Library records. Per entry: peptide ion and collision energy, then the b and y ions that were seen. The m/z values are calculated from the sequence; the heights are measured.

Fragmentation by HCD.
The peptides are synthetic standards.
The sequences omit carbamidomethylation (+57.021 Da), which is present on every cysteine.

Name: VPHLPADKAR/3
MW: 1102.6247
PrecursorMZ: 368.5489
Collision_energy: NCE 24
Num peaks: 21
175.12 5 y(1)
187.63 8 y(3)++
197.13 12 b(2)
245.14 5 y(4)++
246.16 16 y(2)
272.67 1 b(5)++
280.66 1 y(5)++
329.19 26 y(6)++
334.19 5 b(3)
374.25 17 y(3)
385.73 29 y(7)++
447.27 5 b(4)
454.26 58 y(8)++
489.28 14 y(4)
502.79 55 y(9)++
560.32 8 y(5)
615.36 1 b(6)
657.37 100 y(6)
730.39 1 b(7)
770.45 21 y(7)
907.51 1 y(8)

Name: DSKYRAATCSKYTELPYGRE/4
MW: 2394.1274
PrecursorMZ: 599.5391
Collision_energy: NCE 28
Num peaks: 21
148.06 18 y(1)
203.07 2 b(2)
311.15 48 y(5)++
361.18 6 y(3)
361.19 6 b(6)++
367.70 2 y(6)++
511.58 2 b(13)+++
524.25 17 y(4)
554.59 11 b(14)+++
592.29 24 b(15)+++
621.30 100 y(5)
634.81 7 b(11)++
689.00 8 y(17)+++
716.34 6 b(12)++
731.70 3 y(18)+++
734.38 11 y(6)
766.86 3 b(13)++
831.38 17 b(14)++
863.43 6 y(7)
887.93 13 b(15)++
936.45 8 b(16)++

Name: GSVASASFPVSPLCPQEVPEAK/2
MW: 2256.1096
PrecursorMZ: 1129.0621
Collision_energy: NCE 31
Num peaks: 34
147.11 2 y(1)
218.15 19 y(2)
244.13 8 b(3)
315.17 12 b(4)
347.19 3 y(3)
402.20 5 b(5)
444.25 100 y(4)
473.24 5 b(6)
543.31 16 y(5)
560.27 7 b(7)
634.32 5 y(11)++
672.36 7 y(6)
677.84 4 y(12)++
707.34 6 b(8)
727.37 1 y(13)++
775.90 7 y(14)++
800.41 1 y(7)
804.39 1 b(9)
849.43 5 y(15)++
897.47 53 y(8)
903.46 2 b(10)
990.49 3 b(11)
1057.50 14 y(9)
1170.58 3 y(10)
1267.64 39 y(11)
1354.67 27 y(12)
1360.66 1 b(14)
1453.74 5 y(13)
1550.79 77 y(14)
1697.86 8 y(15)
1784.89 7 y(16)
1813.88 1 b(18)
1855.93 1 y(17)
1942.96 1 y(18)

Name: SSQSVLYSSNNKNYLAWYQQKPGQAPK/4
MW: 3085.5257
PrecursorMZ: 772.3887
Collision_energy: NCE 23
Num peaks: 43
147.11 2 y(1)
175.07 15 b(2)
244.17 7 y(2)
303.13 8 b(3)
315.20 2 y(3)
363.22 1 y(7)++
390.16 13 b(4)
489.23 7 b(5)
491.28 2 y(9)++
572.81 5 y(10)++
597.34 14 y(6)
602.31 6 b(6)
648.31 1 b(12)++
665.85 7 y(11)++
678.69 1 y(17)+++
701.37 13 y(12)++
705.34 2 b(13)++
716.70 3 y(18)+++
725.43 4 y(7)
745.72 8 y(19)+++
757.91 8 y(13)++
765.38 3 b(7)
774.73 34 y(20)+++
786.87 3 b(14)++
829.08 54 y(21)+++
839.44 5 y(14)++
853.49 3 y(8)
866.77 100 y(22)+++
896.46 5 y(15)++
899.80 32 y(23)+++
928.81 73 y(24)+++
971.49 25 y(25)+++
981.55 6 y(9)
1000.51 2 y(26)+++
1017.53 2 y(17)++
1053.48 1 b(10)
1053.50 1 b(18)++
1118.07 2 y(19)++
1144.61 4 y(10)
1161.58 4 y(20)++
1243.12 2 y(21)++
1299.66 1 y(22)++
1330.69 2 y(11)

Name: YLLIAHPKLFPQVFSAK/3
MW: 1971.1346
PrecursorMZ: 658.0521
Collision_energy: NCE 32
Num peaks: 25
147.11 12 y(1)
218.15 4 y(2)
277.15 54 b(2)
305.18 9 y(3)
388.72 12 y(7)++
390.24 12 b(3)
452.25 10 y(4)
462.25 1 y(8)++
503.32 2 b(4)
551.32 7 y(5)
582.84 1 y(10)++
631.37 22 y(11)++
679.38 4 y(6)
699.90 16 y(12)++
711.42 4 b(6)
735.42 17 y(13)++
776.43 32 y(7)
791.96 33 y(14)++
848.50 100 y(15)++
905.04 20 y(16)++
923.50 11 y(8)
1036.58 8 y(9)
1164.68 4 y(10)
1196.72 2 b(10)
1261.73 48 y(11)

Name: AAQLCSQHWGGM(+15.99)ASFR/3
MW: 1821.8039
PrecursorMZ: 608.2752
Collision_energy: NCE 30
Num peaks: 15
143.08 31 b(2)
175.12 20 y(1)
271.14 52 b(3)
384.22 7 b(4)
409.22 16 y(3)
532.74 25 y(9)++
640.29 43 y(11)++
684.31 40 y(6)
720.30 100 y(12)++
741.33 61 y(7)
776.84 92 y(13)++
840.87 10 y(14)++
876.39 10 y(15)++
927.41 44 y(8)
1064.47 15 y(9)

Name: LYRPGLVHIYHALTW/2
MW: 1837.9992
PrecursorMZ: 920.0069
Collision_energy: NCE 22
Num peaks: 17
205.10 5 y(1)
306.14 4 y(2)
433.26 9 b(3)
627.32 11 y(5)
675.38 25 b(11)++
710.90 56 b(12)++
767.44 100 b(13)++
790.39 13 y(6)
799.48 6 b(7)
817.96 76 b(14)++
903.47 6 y(7)
936.54 5 b(8)
1040.53 7 y(8)
1049.63 18 b(9)
1139.60 4 y(9)
1212.69 16 b(10)
1349.75 8 b(11)

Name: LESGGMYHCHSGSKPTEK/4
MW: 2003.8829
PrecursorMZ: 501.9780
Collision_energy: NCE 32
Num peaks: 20
147.11 10 y(1)
243.13 29 b(2)
417.22 5 y(8)++
423.20 3 y(11)+++
474.26 12 y(4)
477.55 3 y(12)+++
485.75 4 y(9)++
540.24 17 y(14)+++
559.25 19 y(15)+++
565.77 15 y(10)++
588.26 100 y(16)+++
620.27 7 b(17)+++
634.30 18 y(11)++
715.83 24 y(12)++
746.40 6 y(7)
781.35 8 y(13)++
809.86 12 y(14)++
833.44 6 y(8)
838.37 18 y(15)++
881.89 3 y(16)++

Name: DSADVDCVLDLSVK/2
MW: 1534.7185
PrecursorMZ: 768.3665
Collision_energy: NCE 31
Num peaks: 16
147.11 14 y(1)
203.07 25 b(2)
246.18 7 y(2)
274.10 14 b(3)
333.21 25 y(3)
389.13 56 b(4)
446.30 17 y(4)
488.20 13 b(5)
561.32 21 y(5)
603.23 5 b(6)
674.41 27 y(6)
773.48 15 y(7)
933.51 31 y(8)
1048.53 100 y(9)
1147.60 22 y(10)
1262.63 28 y(11)

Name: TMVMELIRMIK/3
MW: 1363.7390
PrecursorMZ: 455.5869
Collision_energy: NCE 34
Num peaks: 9
147.11 100 y(1)
233.10 37 b(2)
260.20 62 y(2)
517.30 28 y(8)++
566.83 39 y(9)++
660.42 46 y(5)
773.51 47 y(6)
902.55 98 y(7)
1033.59 44 y(8)

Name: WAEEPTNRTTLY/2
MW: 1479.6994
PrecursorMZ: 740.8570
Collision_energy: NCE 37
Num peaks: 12
182.08 9 y(1)
258.12 37 b(2)
295.17 3 y(2)
387.17 15 b(3)
516.21 2 b(4)
653.36 6 y(5)
767.40 8 y(6)
868.45 9 y(7)
965.51 100 y(8)
1094.55 20 y(9)
1223.59 25 y(10)
1294.63 23 y(11)

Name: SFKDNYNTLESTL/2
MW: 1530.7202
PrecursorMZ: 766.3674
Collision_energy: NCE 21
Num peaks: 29
132.10 10 y(1)
233.15 76 y(2)
235.11 11 b(2)
320.18 61 y(3)
363.20 9 b(3)
449.22 46 y(4)
478.23 9 b(4)
485.72 9 b(8)++
542.26 20 b(9)++
562.31 23 y(5)
592.27 13 b(5)
606.78 62 b(10)++
649.32 4 y(11)++
650.30 31 b(11)++
663.36 22 y(6)
700.82 28 b(12)++
722.85 8 y(12)++
755.34 38 b(6)
777.40 22 y(7)
869.38 26 b(7)
940.46 7 y(8)
970.43 35 b(8)
1054.51 3 y(9)
1083.51 67 b(9)
1169.53 4 y(10)
1212.55 100 b(10)
1297.63 16 y(11)
1299.59 48 b(11)
1400.63 8 b(12)

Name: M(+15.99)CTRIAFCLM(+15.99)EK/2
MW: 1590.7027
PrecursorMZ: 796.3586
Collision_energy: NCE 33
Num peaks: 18
147.11 100 y(1)
276.16 72 y(2)
375.18 22 b(6)++
423.19 61 y(3)
448.71 15 b(7)++
528.72 47 b(8)++
536.27 16 y(4)
565.22 11 b(4)
585.27 15 b(9)++
678.31 23 b(5)
696.31 23 y(5)
722.84 13 y(11)++
749.34 41 b(6)
843.37 17 y(6)
896.41 59 b(7)
1027.50 9 y(8)
1056.44 36 b(8)
1169.53 36 b(9)